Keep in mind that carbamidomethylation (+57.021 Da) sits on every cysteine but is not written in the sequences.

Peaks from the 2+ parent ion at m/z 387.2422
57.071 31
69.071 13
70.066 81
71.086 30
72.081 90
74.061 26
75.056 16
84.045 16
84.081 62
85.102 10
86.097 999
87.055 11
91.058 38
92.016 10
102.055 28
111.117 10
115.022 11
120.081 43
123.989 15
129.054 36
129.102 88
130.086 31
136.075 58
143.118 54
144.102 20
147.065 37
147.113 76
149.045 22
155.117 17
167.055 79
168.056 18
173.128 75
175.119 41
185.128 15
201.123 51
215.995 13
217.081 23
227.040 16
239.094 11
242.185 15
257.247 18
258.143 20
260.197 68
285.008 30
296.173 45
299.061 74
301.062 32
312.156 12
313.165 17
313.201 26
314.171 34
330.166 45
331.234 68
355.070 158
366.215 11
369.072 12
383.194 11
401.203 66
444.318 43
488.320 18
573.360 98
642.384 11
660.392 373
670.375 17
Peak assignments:
  147.113 y(1)
  260.197 y(2)
  331.234 y(3)
  444.318 y(4)
  573.360 y(5)
  660.392 y(6)
  201.123 b(2)
  330.166 b(3)
  129.102 y(1)-H2O
  130.086 y(1)-NH3
  242.185 y(2)-H2O
  642.384 y(6)-H2O
  312.156 b(3)-H2O
  173.128 a(2)
  185.128 internal IA
  217.081 internal SE
  314.171 internal EIA
  401.203 internal SEIA
  84.045 E-H2O immonium
  84.081 K-NH3 immonium
  86.097 L/I immonium
  102.055 E immonium
Leading candidate: LSEIALK [confident]
Modified residues: none | Theoretical neutral mass: 772.4695 Da | Precursor mass error: +0.5 ppm | Matched intensity: 63% | Cleavages seen: 6 of 6 | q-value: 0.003 | Precursor neutral mass: 772.470 Da

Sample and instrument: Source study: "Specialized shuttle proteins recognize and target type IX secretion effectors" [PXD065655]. This sample is of Flavobacterium johnsoniae origin. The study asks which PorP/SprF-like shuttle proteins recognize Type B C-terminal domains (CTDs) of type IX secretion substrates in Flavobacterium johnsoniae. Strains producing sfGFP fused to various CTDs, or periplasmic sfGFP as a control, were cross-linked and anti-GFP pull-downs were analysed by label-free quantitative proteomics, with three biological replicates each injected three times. Experimental condition: strain: CJ1827 (streptomycin-resistant derivative of ATCC 17061); material: cell lysate; medium: Casitone Yeast Extract (CYE); extract: anti-GFP co-immunoprecipitation after DSSO cross-linking. The proteins were cleaved with trypsin. Data acquired on Q Exactive Plus. The peak lists were processed by MaxQuant, which moves fragments of known charge to their 1+ m/z.